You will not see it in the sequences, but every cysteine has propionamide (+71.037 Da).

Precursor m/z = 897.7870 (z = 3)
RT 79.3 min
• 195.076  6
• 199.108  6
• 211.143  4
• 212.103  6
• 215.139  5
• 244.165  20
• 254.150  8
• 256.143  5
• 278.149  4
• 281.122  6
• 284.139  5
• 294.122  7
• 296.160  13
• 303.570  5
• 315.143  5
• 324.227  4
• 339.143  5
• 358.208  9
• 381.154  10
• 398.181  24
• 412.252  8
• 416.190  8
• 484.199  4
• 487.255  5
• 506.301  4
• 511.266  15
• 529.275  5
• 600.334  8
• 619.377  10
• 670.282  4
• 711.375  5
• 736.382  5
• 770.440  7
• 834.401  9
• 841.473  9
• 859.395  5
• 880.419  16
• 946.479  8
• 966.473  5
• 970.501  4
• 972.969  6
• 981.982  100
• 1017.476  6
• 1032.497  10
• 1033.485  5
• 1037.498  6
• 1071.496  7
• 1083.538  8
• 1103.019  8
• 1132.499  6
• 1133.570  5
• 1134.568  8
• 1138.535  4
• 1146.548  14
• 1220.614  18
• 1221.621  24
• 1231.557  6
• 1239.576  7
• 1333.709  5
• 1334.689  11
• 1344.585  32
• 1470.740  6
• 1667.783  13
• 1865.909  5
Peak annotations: 484.199 is y4, 670.282 is y5, 880.419 is y7, 1017.476 is y8, 1132.499 is y9, 1344.585 is y11, 1667.783 is y14, 834.401 is y14++, 1865.909 is y16, 981.982 is y17++, 1032.497 is y18++, 315.143 is b3, 416.190 is b4, 529.275 is b5, 972.969 is y17-H2O++, 398.181 is b4-H2O, 511.266 is b5-H2O, 711.375 is b7-H2O, 1220.614 is b22-H2O++, 199.108 is internal TP, 211.143 is internal PI, 215.139 is internal TI, 278.149 is internal TPP-H2O, 296.160 is internal TPP, 324.227 is internal PII, 619.377 is internal PPTPII
Match: AGWTIVTPPTPIIPDDHPLWM(diox)SSK
Confidence: 0.80
Close rivals: AGWTIVTPPTPIIPDDHPLW(diox)MSSK [0.05]
These differ only in where the modification sits.
Neutral mass: 2690.339 Da

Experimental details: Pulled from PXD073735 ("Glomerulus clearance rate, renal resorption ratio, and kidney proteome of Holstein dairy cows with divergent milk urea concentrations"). Sample from Bos taurus. Kidney cortex and medulla powder was lysed, separated by SDS-PAGE, and each lane cut into 10 slices for in-gel trypsin digestion. Peptides were run on EASY-nLC 1200 C18 nanoLC with a Q Exactive HF Orbitrap; slice data merged per animal. Sample conditions: strain: German Holstein; material: kidney cortex and medulla; medium: total mixed ration, 15% crude protein. Cleavage enzyme: trypsin. These spectra were measured on Q Exactive HF.